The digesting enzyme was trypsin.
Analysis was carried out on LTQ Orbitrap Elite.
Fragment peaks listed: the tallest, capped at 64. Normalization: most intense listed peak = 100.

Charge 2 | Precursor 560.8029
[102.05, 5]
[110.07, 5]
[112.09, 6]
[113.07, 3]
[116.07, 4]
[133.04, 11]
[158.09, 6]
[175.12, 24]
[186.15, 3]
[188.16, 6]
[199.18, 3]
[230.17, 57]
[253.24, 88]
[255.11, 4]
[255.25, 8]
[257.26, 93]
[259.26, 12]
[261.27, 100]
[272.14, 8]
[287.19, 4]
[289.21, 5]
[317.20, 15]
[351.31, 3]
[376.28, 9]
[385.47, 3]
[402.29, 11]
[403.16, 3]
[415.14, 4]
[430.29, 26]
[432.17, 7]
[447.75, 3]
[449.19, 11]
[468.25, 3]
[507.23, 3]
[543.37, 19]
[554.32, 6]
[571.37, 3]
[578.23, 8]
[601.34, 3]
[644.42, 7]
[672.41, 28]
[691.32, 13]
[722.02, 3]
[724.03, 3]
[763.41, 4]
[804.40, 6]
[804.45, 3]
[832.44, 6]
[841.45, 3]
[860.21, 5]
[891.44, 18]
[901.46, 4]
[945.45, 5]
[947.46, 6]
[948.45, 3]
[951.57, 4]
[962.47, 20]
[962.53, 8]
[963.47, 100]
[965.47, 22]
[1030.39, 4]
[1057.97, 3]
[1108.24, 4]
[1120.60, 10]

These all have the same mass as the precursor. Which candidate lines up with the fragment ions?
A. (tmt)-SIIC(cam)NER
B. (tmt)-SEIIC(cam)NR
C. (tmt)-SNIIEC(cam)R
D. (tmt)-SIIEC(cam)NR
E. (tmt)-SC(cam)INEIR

D: (tmt)-SIIEC(cam)NR.

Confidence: 0.99
Interpreted peaks: y1 (175.12); y3 (449.19); y4 (578.23); y5 (691.32); y6 (804.40); b1 (317.20); b2 (430.29); b3 (543.37); b4 (672.41); b5 (832.44); y1-17 (158.09); y2-17 (272.14); y3-17 (432.17); a1 (289.21); a2 (402.29); a4 (644.42); a5 (804.45); p (1120.60); internal-IEC(cam) (403.16); immonium E (102.05); immonium R-17 (112.09); immonium C(cam) (133.04); tag ion (230.17)